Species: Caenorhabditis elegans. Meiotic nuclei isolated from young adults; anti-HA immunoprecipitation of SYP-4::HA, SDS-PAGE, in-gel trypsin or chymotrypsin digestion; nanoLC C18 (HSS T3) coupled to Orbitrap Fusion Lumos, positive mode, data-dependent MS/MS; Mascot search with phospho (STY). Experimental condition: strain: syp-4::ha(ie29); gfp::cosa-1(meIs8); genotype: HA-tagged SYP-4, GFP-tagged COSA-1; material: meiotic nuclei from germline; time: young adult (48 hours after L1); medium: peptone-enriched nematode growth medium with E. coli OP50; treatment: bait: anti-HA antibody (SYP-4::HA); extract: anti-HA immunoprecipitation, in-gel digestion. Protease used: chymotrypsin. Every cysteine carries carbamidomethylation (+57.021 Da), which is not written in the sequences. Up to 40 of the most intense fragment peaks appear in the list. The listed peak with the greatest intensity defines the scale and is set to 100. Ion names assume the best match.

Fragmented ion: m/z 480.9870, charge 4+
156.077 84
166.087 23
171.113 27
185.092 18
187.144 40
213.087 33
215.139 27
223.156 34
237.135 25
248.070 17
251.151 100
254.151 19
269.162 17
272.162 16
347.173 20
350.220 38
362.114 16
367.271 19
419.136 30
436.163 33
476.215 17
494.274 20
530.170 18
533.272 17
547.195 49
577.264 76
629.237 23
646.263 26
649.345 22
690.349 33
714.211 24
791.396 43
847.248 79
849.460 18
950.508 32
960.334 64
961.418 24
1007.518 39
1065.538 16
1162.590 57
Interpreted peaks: 156.077 -> y1, 248.070 -> b2, 251.151 -> y2-H2O, 269.162 -> y2, 362.114 -> b3, 419.136 -> b4, 494.274 -> internal IKDH, 530.170 -> b5-NH3, 533.272 -> y9²⁺, 547.195 -> b5, 629.237 -> b6-NH3, 646.263 -> b6, 649.345 -> y5, 849.460 -> y7, 950.508 -> y8, 1065.538 -> y9, 1162.590 -> y10
Candidates:
1. CSNGQVLPDTSIKDHLH, 99%
Calculated monoisotopic mass: 1919.9160 Da
Intensity explained: 42%
Cleavages seen: 12 of 16
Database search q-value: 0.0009
Source protein: Fungal lipase-type domain-containing protein (CELE_T21H3.1, H2KZV5)
Neutral mass: 1919.919 Da